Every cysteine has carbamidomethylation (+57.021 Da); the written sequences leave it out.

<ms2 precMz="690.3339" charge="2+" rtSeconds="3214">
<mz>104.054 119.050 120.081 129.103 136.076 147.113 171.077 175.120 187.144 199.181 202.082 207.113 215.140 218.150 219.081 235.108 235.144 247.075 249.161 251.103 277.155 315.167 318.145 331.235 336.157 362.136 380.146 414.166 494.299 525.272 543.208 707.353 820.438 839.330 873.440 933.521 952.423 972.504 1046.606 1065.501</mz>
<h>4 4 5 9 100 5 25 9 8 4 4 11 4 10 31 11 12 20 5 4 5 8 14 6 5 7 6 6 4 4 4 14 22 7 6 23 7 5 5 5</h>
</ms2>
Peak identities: 175.120 is y1, 839.330 is y6, 952.423 is y7, 1065.501 is y8, 202.082 is b2, 315.167 is b3
Call: NSLLICCSAWR 90%
Mods: only the fixed ones
Chemical formula: C58H94N18O17S2
Mass error: +3.4 ppm
Matched intensity: 9%
Neutral mass: 1378.653 Da
Order not fixed by the main ion series: N1-S2, C6-W10
Another precursor seems to contribute: DMYVESYYIAK, 2+, precursor 691.32. Ions: 147.113 is y1, 218.150 is y2, 247.075 is b2, 331.235 is y3, 494.299 is y4, 873.440 is y7, 972.504 is y8

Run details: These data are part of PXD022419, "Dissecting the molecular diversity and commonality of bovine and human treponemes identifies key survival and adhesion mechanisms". Recorded for this sample: material: cell pellet. Proteins were cut into peptides with trypsin. Instrument of acquisition: Q Exactive.